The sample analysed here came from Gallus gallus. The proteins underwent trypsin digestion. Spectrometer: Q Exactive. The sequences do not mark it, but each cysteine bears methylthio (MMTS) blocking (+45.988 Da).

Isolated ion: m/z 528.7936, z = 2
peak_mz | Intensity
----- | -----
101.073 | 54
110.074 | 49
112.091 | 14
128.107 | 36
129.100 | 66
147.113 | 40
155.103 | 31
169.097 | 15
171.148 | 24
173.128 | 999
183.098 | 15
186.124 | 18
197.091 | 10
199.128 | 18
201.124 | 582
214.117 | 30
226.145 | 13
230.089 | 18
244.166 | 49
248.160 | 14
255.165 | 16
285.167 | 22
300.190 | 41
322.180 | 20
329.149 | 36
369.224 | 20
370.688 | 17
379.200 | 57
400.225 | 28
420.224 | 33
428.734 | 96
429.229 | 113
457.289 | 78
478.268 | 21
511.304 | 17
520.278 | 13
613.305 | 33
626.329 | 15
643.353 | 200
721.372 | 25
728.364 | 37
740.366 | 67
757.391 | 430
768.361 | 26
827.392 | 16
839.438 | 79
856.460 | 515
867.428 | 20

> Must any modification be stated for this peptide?
None to report.

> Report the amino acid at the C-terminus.
K = lysine.

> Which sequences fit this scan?
TVVNDAGRPK
Certainty: firm

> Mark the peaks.
147.113 (y1); 173.128 (a2); 186.124 (internal VN-CO); 201.124 (b2); 214.117 (internal VN); 244.166 (y2); 285.167 (internal AGR); 300.190 (b3); 322.180 (y6++); 370.688 (y7-NH3++); 379.200 (y7++); 420.224 (y8-NH3++); 428.734 (y8++); 457.289 (y4); 478.268 (y9++); 511.304 (y5-NH3); 520.278 (precursor-NH3++); 626.329 (y6-NH3); 643.353 (y6); 740.366 (y7-NH3); 757.391 (y7); 839.438 (y8-NH3); 856.460 (y8)

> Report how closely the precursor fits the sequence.
The mass error is +0.3 ppm, as the calculated m/z is 528.7935.